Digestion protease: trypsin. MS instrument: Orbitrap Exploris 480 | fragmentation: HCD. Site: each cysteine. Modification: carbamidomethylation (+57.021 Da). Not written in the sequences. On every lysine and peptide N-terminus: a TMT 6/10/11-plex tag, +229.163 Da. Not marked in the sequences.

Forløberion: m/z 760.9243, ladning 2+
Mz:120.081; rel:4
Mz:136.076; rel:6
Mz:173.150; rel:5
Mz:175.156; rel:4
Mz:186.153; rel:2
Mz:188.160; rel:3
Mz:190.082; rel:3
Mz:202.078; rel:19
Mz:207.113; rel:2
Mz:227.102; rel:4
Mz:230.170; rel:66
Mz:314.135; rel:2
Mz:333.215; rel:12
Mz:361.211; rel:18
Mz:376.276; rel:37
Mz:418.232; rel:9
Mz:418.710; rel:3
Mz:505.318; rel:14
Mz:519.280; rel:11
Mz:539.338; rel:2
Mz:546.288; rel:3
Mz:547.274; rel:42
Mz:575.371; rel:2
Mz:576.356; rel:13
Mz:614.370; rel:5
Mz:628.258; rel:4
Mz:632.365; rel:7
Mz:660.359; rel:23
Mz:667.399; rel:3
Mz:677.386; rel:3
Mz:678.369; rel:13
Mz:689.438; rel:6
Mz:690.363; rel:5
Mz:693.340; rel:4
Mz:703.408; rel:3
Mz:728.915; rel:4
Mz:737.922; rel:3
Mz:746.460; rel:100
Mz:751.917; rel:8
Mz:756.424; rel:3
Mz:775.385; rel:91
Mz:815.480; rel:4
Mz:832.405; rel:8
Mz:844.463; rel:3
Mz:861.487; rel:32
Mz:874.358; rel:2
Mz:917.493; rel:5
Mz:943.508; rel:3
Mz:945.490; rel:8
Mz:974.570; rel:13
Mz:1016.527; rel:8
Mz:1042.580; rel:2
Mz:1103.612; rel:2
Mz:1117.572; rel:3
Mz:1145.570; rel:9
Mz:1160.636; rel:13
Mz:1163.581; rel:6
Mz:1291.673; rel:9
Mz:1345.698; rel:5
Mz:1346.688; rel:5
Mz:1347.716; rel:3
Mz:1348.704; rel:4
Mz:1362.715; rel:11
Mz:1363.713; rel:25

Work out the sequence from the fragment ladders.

The precursor, m/z 760.9243 with charge state 2+, has neutral mass 1519.834 Da.

y ladder, read from the C-terminal end, beginning with water plus a proton (19.018):
y1 376.276: +357.258 = K(+229.16)
y2 505.318: +129.042 = E
y3 576.356: +71.038 = A
y4 689.438: +113.082 = L/I
y5 746.460: +57.022 = G
y6 861.487: +115.027 = maybe D
y7 974.570: +113.083 = L/I
y8 1103.612: +129.042 = E
y9 1160.636: +57.024 = G
From the last y ion up to MH+: 360.21 = M with the terminal +229.16

For the b series, read from the N-terminus and start from a proton (1.007):
b1 361.211: +360.204 = M with the terminal +229.16
b2 418.232: +57.021 = G
b3 547.274: +129.042 = E
b4 660.359: +113.085 = L/I
b5 775.385: +115.026 = maybe D
b6 832.405: +57.020 = G
b7 945.490: +113.085 = L/I
b8 1016.527: +71.037 = A
b9 1145.570: +129.043 = E
Delta (MH+ - H2O - last b): 357.26 = K(+229.16)

Sequence with mass gaps: MGEL[115.026]GLAEK. Leu and Ile weigh the same, so both are written L.

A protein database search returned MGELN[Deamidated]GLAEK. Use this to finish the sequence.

N[Deamidated] weighs 115.027, for the gap of 115.026.
Total: 1519.832 Da calculated, 1519.834 Da from the precursor.

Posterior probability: 99%
Fragment matches: 230.170: whole tag, 333.215: a1, 361.211: b1, 376.276: y1, 418.232: b2, 505.318: y2, 519.280: a3, 547.274: b3, 576.356: y3, 632.365: a4, 660.359: b4, 689.438: y4, 746.460: y5, 751.917: precursor-H2O^2, 775.385: b5, 832.405: b6, 844.463: y6-NH3, 861.487: y6, 917.493: a7, 945.490: b7, 974.570: y7, 1016.527: b8, 1103.612: y8, 1117.572: a9, 1145.570: b9, 1160.636: y9